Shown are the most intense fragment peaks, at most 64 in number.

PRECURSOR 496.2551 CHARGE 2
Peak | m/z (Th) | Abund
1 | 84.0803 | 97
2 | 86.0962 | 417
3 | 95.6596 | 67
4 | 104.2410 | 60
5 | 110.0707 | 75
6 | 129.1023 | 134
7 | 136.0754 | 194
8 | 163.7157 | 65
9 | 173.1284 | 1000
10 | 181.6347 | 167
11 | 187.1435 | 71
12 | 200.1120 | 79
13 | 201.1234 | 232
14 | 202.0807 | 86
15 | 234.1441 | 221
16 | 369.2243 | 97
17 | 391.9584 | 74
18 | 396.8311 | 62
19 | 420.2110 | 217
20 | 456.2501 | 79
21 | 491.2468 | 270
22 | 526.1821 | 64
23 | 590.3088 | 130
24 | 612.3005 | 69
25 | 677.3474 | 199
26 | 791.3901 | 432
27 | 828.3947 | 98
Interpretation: SLNSVAGESK, 0.99
Chemical formula: C40H70N12O17
Error: -2.6 ppm
Share of listed intensity explained: 74%
Backbone bonds with an ion: 6 of 9
Order not fixed by the main ion series: S1-L2, G7-E8, S9-K10
Explained peaks: 173.1284 [a2], 791.3901 [y8], 86.0962 [imm(L/I)], 491.2468 [y5], 201.1234 [b2], 234.1441 [y2], 420.2110 [y4], 677.3474 [y7], 129.1023 [y1-18], 590.3088 [y6], 84.0803 [imm(K-17)], 202.0807 [internal NS], 612.3005 [b7-17]

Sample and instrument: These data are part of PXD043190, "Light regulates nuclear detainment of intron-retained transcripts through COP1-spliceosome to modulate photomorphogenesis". In terms of species, the sample is from Arabidopsis thaliana. The digesting enzyme was trypsin. Recorded with HCD fragmentation (instrument: Orbitrap Fusion).